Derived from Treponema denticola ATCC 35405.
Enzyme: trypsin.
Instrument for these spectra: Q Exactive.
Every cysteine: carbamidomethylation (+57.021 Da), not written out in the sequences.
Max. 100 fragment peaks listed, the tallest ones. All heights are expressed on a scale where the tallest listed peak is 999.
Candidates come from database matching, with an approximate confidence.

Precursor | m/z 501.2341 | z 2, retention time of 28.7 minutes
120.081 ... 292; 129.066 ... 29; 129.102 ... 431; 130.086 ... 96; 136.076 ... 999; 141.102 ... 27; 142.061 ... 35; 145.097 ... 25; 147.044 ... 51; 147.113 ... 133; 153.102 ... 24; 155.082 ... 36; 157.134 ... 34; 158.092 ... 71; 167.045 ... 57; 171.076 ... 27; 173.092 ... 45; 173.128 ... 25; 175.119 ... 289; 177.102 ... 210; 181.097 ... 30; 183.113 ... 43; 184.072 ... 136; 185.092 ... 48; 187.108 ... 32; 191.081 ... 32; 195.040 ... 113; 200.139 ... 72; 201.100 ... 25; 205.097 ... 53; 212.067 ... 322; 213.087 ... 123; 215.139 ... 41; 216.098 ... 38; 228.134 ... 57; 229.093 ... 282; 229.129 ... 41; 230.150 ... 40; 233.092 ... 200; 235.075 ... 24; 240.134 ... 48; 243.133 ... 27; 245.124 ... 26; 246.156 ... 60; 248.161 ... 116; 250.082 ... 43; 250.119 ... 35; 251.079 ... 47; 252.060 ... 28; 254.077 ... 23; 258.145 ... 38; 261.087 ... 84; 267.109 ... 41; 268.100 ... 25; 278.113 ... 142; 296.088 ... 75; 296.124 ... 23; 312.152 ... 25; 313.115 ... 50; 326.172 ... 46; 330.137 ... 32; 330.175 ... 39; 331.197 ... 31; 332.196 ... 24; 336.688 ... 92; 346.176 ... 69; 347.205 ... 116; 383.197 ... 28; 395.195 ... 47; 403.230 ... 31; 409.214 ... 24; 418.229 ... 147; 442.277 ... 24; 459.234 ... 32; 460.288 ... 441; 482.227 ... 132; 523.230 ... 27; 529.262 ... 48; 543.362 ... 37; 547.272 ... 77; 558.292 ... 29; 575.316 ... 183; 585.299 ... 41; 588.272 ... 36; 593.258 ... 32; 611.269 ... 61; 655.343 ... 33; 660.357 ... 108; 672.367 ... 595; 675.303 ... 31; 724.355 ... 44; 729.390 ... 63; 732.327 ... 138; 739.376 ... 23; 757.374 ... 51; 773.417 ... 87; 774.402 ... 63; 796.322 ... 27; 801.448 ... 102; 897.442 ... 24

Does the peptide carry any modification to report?
Yes - oxidation on M6.

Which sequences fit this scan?
YNLESM(ox)TK
Confidence in the match: 99%
Runners-up: none found

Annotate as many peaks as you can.
129.102 is y1-H2O, 130.086 is y1-NH3, 136.076 is imm(Y), 147.113 is y1, 230.150 is y2-H2O, 248.161 is y2, 250.119 is a2, 261.087 is b2-NH3, 278.113 is b2, 331.197 is y3-CH4SO, 395.195 is y3, 418.229 is y4-CH4SO, 482.227 is y4, 547.272 is y5-CH4SO, 593.258 is y5-H2O, 611.269 is y5, 660.357 is y6-CH4SO, 724.355 is y6, 774.402 is y7-CH4SO
Likely co-fragmented peptide: NNTPDLTAR, 2+, precursor 501.25. Ions: 175.119 is y1, 229.093 is b2, 246.156 is y2, 347.205 is y3, 460.288 is y4, 575.316 is y5, 672.367 is y6, 773.417 is y7